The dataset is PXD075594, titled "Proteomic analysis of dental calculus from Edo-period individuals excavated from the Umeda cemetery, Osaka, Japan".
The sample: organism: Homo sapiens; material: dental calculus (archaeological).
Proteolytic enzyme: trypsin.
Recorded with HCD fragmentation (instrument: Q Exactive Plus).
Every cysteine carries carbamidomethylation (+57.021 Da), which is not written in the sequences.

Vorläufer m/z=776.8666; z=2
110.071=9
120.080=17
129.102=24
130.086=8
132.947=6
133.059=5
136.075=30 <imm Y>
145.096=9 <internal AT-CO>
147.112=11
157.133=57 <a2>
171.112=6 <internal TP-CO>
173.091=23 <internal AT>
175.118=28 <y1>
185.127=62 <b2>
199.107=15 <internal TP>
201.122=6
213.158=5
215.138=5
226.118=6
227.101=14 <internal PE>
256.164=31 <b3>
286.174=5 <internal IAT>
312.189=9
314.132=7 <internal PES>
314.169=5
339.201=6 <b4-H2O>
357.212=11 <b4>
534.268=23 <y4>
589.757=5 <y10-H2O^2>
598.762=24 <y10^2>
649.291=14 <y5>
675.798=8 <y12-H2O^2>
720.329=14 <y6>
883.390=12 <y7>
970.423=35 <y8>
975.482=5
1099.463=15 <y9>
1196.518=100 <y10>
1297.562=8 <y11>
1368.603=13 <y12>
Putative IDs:
#1 AIATPESYADMLDR [uncertain, 50%]
#2 AIATPESYADMIDR [uncertain, 50%]
The I/L forms fit the peaks equally well.